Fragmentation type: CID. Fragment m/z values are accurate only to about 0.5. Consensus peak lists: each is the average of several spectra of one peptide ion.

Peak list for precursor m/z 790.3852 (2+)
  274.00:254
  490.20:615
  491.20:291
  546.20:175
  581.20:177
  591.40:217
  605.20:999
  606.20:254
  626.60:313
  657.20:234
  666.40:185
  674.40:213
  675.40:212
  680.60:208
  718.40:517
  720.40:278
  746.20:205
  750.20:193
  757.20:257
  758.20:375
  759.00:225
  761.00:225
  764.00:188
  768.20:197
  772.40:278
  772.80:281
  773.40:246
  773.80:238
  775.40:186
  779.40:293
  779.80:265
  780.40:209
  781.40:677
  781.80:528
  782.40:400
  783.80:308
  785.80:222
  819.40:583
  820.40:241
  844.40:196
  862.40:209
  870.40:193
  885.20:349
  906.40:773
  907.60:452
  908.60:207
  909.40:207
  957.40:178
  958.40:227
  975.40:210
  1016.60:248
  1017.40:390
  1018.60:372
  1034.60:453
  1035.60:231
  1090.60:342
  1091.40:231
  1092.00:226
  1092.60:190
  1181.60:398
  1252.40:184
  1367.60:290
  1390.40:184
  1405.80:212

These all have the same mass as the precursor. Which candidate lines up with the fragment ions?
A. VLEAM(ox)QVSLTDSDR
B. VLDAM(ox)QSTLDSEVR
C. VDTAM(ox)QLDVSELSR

Result: B, VLDAM(ox)QSTLDSEVR. Matched ions (b and y): 2 for A, 19 for B and 3 for C.

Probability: 99%
Interpreted peaks:
274.00 → y2 +VR
490.20 → y4 +SE
605.20 → y5 +D
718.40 → y6 +L
819.40 → y7 +T
906.40 → y8 +S
1034.60 → y9 +Q
1181.60 → y10 +M(ox)
591.40 → y10 2+
1252.40 → y11 +A
626.60 → y11 2+
1367.60 → y12 +D
546.20 → b5
674.40 → b6 +Q
862.40 → b8 +ST
975.40 → b9 +L
1090.60 → b10 +D
1405.80 → b13 +SEV
657.20 → b6-NH3
844.40 → b8-H2O
957.40 → b9-H2O
958.40 → b9-NH3
781.40 → precursor-H2O 2+
606.20 → y5 isotope
820.40 → y7 isotope
907.60 → y8 isotope
1035.60 → y9 isotope
1091.40 → b10 isotope